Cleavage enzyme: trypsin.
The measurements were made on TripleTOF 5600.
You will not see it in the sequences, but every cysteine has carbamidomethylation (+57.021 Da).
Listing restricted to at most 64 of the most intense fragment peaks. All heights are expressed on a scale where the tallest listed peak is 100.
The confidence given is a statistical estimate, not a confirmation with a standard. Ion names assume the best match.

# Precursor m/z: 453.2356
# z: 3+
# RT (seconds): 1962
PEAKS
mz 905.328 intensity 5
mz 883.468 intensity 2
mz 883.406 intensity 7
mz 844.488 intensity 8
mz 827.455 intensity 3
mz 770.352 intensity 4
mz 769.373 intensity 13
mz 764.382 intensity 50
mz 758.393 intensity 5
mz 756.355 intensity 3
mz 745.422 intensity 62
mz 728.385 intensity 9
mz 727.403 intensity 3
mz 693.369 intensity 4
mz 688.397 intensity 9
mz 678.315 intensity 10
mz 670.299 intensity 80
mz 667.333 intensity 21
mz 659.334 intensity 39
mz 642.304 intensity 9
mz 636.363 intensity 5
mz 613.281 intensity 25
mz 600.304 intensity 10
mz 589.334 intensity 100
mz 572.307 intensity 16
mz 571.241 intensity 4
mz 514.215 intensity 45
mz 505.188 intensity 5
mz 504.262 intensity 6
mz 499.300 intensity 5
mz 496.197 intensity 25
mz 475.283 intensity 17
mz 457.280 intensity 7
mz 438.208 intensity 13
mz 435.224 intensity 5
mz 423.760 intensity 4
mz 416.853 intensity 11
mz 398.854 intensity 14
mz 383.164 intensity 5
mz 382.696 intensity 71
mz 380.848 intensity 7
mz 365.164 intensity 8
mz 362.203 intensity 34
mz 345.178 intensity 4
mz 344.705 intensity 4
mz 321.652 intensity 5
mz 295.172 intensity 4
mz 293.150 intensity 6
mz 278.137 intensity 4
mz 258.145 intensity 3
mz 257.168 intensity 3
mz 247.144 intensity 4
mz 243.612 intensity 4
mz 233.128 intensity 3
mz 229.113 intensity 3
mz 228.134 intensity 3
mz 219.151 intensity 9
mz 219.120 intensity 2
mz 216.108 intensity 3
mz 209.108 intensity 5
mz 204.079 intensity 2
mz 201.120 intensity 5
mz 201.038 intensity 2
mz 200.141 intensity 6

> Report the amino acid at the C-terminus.
K, that is, lysine.

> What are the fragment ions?
362.203 [y(3) +SQK], 475.283 [y(4) +L], 589.334 [y(5) +N], 295.172 [y(5)++], 688.397 [y(6) +V], 344.705 [y(6)++], 745.422 [y(7) +G], 844.488 [y(8) +V], 383.164 [b(4)], 514.215 [b(5) +M], 613.281 [b(6) +V], 670.299 [b(7) +G], 769.373 [b(8) +V], 883.406 [b(9) +N], 258.145 [y(2)-NH3], 345.178 [y(3)-NH3], 457.280 [y(4)-H2O], 572.307 [y(5)-NH3], 727.403 [y(7)-H2O], 728.385 [y(7)-NH3], 827.455 [y(8)-NH3], 365.164 [b(4)-H2O], 496.197 [b(5)-H2O], 642.304 [a(7)], 200.141 [internal-NL-CO], 228.134 [internal-NL]

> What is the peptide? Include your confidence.
AHSSMVGVNLSQK
Certainty: very strong, 99%
Also possible: none in contention

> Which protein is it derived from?
Phosphoglycerate kinase (pgk1, A0A8C7TXB7), residues 519 to 531; number of other genes with the same peptide: 2.